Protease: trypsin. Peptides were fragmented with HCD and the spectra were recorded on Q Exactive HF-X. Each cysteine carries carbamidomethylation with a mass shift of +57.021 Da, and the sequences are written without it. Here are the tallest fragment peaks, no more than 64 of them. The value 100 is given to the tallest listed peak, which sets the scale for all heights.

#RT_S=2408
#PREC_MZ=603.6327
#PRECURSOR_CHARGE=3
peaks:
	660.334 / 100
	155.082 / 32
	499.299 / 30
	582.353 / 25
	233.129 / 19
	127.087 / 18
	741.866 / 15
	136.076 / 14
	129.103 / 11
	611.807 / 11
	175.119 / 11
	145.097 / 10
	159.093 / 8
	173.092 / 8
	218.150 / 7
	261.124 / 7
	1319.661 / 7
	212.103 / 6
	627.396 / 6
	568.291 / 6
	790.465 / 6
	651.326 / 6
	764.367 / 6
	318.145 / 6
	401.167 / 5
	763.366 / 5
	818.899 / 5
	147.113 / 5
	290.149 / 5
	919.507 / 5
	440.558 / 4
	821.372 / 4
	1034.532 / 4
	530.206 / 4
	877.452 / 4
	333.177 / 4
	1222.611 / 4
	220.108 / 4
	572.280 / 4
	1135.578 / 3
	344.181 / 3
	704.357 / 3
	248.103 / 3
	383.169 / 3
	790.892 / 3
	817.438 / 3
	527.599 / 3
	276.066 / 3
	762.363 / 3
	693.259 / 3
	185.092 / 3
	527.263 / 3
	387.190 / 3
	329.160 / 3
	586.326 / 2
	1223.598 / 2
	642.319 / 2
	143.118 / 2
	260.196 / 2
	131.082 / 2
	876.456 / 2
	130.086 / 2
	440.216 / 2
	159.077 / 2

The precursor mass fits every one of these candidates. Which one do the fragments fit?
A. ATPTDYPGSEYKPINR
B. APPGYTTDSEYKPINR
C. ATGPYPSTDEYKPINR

Chosen: C (ATGPYPSTDEYKPINR).

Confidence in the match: 99%
Marked peaks:
  175.119 y1
  499.299 y4
  627.396 y5
  790.465 y6
  919.507 y7
  1034.532 y8
  1135.578 y9
  568.291 y9 2+
  1222.611 y10
  611.807 y10 2+
  1319.661 y11
  660.334 y11 2+
  741.866 y12 2+
  527.263 y13 3+
  818.899 y14 2+
  173.092 b2
  651.326 y11-H2O 2+
  155.082 b2-H2O
  212.103 b3-H2O
  145.097 a2
  131.082 TG-CO internal
  159.077 TG internal
  185.092 PS internal
  233.129 PY-CO internal
  261.124 PY internal
  318.145 GPY internal
  401.167 PSTD internal
  530.206 PSTDE internal
  136.076 Imm-Y
  527.599 y13 3+ M+1